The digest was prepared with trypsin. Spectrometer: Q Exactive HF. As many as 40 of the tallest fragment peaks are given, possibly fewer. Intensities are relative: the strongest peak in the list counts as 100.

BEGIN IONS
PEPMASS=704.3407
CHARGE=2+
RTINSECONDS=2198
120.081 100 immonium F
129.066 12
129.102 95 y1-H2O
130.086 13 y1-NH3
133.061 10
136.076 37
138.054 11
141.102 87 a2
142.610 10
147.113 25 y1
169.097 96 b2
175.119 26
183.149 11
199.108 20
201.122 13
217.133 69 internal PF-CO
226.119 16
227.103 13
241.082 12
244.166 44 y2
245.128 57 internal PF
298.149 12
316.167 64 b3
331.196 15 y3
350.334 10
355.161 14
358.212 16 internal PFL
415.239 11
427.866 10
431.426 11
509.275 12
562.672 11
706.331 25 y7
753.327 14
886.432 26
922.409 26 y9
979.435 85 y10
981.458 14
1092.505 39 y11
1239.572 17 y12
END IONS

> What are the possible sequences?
{"APFLGSESSSNSPK": "99%"}